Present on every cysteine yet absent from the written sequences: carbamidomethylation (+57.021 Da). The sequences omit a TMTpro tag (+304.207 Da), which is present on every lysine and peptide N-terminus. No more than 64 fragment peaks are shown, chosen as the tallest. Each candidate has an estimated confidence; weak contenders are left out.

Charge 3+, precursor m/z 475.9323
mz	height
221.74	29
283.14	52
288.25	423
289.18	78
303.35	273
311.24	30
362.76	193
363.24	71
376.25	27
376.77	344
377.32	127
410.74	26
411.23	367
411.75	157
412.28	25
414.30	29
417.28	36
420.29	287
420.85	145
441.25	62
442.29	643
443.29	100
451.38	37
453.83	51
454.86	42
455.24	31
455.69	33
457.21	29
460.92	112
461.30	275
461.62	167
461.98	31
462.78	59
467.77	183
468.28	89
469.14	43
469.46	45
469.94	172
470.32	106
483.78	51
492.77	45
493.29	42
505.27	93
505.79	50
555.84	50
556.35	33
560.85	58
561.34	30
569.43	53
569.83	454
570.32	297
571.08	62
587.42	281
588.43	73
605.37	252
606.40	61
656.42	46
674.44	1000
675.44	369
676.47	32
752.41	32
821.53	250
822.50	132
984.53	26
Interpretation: HYFSLGEIR [confident, 99%]
Modified residues: only the fixed ones | Formula: C60[13C]7H101N15[15N]2O17 | Calculated mass: 1424.7737 Da | Intensity explained: 68% | Cleavages seen: 6 of 8 | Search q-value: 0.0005 | Order taken from the database: L5-G6, I8-R9
Assigned peaks: 674.44 [y6], 442.29 [b1], 569.83 [b7^2], 288.25 [y2], 675.44 [y6 iso1], 411.23 [y7^2], 376.77 [b3^2], 420.29 [b4^2], 587.42 [y5], 303.35 [b2^2], 605.37 [b2], 821.53 [y7], 467.77 [b5-H2O^2], 469.94 [parent-H2O^3], 822.50 [y7 iso1], 443.29 [b1 iso1], 505.27 [b6^2], 588.43 [y5 iso1], 606.40 [b2 iso1], 569.43 [y5-H2O], 656.42 [y6-H2O], 492.77 [y8^2], 417.28 [y3], 752.41 [b3], 221.74 [b1^2], 414.30 [a1], 984.53 [y8]

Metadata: The sample is from Macaca mulatta. Adult male rhesus macaques consumed daily THC edibles with stepwise dose increases, then stopped THC; each animal served as its own control. Seminal fluid was sampled before THC, at moderate and heavy THC doses, and after discontinuation, and compared by TMT quantitative proteomics. Experimental condition: run type: fraction series; material: seminal fluid; mixed conditions: pre-THC, moderate THC, heavy THC and post-discontinuation samples plus pooled reference. Digest: trypsin. The mass spectrometer used for acquisition was Orbitrap Fusion. MS2 resolution: low (0.5 m/z tolerance).